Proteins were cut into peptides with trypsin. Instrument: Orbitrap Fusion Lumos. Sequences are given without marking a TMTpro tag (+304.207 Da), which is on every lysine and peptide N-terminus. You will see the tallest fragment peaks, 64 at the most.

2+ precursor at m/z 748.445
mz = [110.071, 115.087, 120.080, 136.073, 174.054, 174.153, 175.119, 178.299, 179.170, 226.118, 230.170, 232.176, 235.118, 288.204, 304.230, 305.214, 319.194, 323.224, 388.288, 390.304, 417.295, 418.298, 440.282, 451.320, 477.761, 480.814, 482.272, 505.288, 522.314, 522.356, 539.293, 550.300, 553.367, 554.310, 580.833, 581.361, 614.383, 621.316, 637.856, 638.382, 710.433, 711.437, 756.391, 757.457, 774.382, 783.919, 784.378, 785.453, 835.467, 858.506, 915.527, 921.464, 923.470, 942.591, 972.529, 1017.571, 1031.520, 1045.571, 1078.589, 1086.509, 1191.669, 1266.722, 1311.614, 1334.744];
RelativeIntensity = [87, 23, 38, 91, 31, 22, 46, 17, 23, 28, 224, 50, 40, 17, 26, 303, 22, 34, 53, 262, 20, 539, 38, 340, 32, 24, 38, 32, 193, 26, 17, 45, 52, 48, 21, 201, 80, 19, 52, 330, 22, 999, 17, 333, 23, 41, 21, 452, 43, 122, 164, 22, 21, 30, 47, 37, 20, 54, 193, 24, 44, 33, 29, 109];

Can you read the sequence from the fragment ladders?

Precursor record: m/z 748.445 | charge 2+ | neutral mass 1494.875 Da.

y ladder, starting at 19.018 for water plus a proton, read from the C-terminus:
y1 451.320: +432.302 = K(+304.21)
y2 614.383: +163.063 = Y
y3 711.437: +97.054 = P
y4 858.506: +147.069 = F
y5 915.527: +57.021 = G
y6 1078.589: +163.062 = Y
The last y ion falls 417.29 short of MH+, which corresponds to L/I with the terminal +304.21

From a start of one proton (1.007), the b ions read from the N-terminal end:
b1 418.298: +417.291 = L/I with the terminal +304.21
b2 581.361: +163.063 = Y
b3 638.382: +57.021 = G
b4 785.453: +147.071 = F
b6 1045.571: +260.118 = a gap that may be L/I + M(+15.99), or P + Y (this step gives no order)
From: last b ion; to: whole peptide (MH+ - H2O); difference: 432.30 = K(+304.21)

Match: LYGFPYK, calculated mass 1494.873 Da. The mass differences alone cannot distinguish L from I.

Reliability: 99%
Annotated peaks: 451.320 y1 | 614.383 y2 | 711.437 y3 | 858.506 y4 | 915.527 y5 | 1078.589 y6 | 418.298 b1 | 581.361 b2 | 638.382 b3 | 785.453 b4 | 1045.571 b6 | 390.304 a1 | 553.367 a2 | 757.457 a4 | 1017.571 a6 | 120.080 Imm-F | 136.073 Imm-Y | 305.214 cleaved tag